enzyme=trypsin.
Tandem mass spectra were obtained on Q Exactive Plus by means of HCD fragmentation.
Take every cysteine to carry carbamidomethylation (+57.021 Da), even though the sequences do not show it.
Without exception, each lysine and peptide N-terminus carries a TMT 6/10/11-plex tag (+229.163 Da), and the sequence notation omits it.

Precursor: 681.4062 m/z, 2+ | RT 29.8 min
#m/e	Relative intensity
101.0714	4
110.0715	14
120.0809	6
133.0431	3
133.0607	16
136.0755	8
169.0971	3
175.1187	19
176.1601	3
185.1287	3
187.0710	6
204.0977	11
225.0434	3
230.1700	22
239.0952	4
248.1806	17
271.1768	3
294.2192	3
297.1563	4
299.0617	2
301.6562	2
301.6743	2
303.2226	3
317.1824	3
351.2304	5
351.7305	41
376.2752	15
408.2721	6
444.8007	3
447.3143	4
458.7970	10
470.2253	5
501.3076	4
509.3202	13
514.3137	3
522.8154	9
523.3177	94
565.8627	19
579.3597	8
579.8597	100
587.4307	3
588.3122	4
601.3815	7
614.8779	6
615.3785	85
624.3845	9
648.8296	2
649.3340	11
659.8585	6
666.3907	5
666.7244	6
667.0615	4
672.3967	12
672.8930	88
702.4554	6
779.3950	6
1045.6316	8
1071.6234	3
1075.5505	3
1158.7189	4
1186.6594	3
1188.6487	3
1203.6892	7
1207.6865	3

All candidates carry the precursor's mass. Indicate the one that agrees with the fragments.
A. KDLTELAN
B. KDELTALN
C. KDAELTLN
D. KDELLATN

Which one? A, KDLTELAN. Matched b and y ion counts: 11 for A, 7 for B, 4 for C and 4 for D.

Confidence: 99%
Matched peaks: 579.8597 b6²⁺, 523.3177 b5²⁺, 672.8930 parent-NH3²⁺, 615.3785 b7²⁺, 230.1700 cleaved tag, 133.0607 y1, 672.3967 parent-H2O²⁺, 204.0977 y2, 458.7970 b4²⁺, 1045.6316 b5, 187.0710 y2-NH3, 702.4554 b2, 1158.7189 b6, 587.4307 b1, 317.1824 y3, 514.3137 b5-H2O²⁺, 185.1287 int(LA)